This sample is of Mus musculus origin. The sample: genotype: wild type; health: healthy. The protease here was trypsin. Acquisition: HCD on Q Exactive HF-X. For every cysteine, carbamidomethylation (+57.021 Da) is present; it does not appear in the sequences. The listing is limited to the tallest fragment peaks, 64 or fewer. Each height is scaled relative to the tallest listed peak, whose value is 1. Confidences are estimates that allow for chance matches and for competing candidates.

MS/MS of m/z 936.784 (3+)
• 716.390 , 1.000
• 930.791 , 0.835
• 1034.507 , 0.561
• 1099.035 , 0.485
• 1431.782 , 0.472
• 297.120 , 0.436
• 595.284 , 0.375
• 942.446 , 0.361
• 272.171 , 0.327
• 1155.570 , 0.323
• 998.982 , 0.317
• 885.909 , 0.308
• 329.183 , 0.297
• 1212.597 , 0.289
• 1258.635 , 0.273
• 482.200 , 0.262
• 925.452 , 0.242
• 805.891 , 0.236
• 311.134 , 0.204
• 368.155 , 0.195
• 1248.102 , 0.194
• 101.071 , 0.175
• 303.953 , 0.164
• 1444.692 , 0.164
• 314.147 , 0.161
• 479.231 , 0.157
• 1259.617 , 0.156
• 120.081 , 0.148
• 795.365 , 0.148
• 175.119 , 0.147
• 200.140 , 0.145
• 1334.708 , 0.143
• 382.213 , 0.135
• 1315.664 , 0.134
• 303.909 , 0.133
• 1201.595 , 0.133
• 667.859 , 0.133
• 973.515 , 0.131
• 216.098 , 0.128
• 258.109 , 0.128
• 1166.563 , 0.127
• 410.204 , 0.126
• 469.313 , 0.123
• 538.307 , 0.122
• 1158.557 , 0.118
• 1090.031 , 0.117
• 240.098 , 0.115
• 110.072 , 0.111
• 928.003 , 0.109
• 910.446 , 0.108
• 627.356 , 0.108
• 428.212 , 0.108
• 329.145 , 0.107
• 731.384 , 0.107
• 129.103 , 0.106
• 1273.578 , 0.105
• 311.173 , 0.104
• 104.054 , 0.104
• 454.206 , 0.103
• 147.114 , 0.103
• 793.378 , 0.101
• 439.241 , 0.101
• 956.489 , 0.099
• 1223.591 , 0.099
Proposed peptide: QGQANLEALLCGGTHGPCSQEILAQR 0.90
Modified residues: only the fixed ones | Protein: Marginal zone B- and B1-cell-specific protein (Mzb1, Q9D8I1) | Protein's organism: Mus musculus | Neutral mass: 2807.330 Da | Residues the ladder does not order: Q1-Q3, G12-H15, P17-Q25
Peak identities: 930.791 -> precursor-H2O³⁺; 1034.507 -> y19²⁺; 1099.035 -> y20²⁺; 297.120 -> b3-NH3; 595.284 -> b6-NH3; 942.446 -> y17²⁺; 1155.570 -> y21²⁺; 998.982 -> y18²⁺; 885.909 -> y16²⁺; 1212.597 -> y22²⁺; 1258.635 -> y11; 482.200 -> b5-NH3; 805.891 -> y15²⁺; 368.155 -> b4-NH3; 1248.102 -> y23²⁺; 101.071 -> a1; 314.147 -> b3; 795.365 -> b8-NH3; 175.119 -> y1; 1201.595 -> y10; 216.098 -> internal SQ; 258.109 -> internal QE; 1090.031 -> y20-H2O²⁺; 240.098 -> internal QE-H2O; 110.072 -> imm(H); 428.212 -> internal ANLE